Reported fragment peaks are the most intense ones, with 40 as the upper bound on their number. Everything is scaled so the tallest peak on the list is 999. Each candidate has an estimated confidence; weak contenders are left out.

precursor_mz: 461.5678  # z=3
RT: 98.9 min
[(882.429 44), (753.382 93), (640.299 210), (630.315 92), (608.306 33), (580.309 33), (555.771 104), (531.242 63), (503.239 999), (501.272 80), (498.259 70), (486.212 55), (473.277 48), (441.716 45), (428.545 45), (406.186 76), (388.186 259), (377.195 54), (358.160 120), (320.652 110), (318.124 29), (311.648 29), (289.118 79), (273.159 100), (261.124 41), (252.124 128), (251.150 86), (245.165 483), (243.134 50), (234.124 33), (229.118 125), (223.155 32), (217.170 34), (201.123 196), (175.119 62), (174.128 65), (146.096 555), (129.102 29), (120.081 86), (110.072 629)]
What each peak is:
  110.072 immonium H
  120.081 immonium F
  175.119 y1
  201.123 internal-DL-CO
  223.155 internal-LH-CO
  229.118 internal-DL
  243.134 internal-LE
  245.165 a2
  251.150 internal-LH
  252.124 y4²⁺
  273.159 b2
  318.124 y2-NH3
  320.652 y5²⁺
  358.160 internal-DLE
  377.195 y6²⁺
  388.186 b3
  406.186 y3
  441.716 y7²⁺
  473.277 a4
  486.212 y4-NH3
  498.259 y8²⁺
  501.272 b4
  503.239 y4
  555.771 y9²⁺
  630.315 b5
  640.299 y5
  753.382 y6
  882.429 y7
Best hit: [+26.0157]-VFDLELHPAC[+57.0215]R (90%)
Theoretical neutral mass: 1381.6813 Da
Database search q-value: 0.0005
Source protein: Procollagen C-endopeptidase enhancer 1 (PCOLCE, Q15113)
Protein positions: 81-91
Species: Homo sapiens
Precursor neutral mass: 1381.682 Da

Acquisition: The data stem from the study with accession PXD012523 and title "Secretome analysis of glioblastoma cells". The sample under study is from Homo sapiens. The study asks which proteins glioblastoma cells secrete under hypoxia in a PERK-dependent way. Conditioned serum-free media from LN308 cells were collected after 72 h under hypoxia or normoxia, with or without the PERK inhibitor GSK2606414, and analysed by label-free shotgun proteomics. Experimental condition: strain: LN308 glioblastoma cell line; material: conditioned medium (secretome); medium: serum-free DMEM; extract: ethanol-precipitated proteins, tryptic digest. The protein sample was treated with trypsin for digestion. How were the spectra acquired? On Q Exactive, using HCD.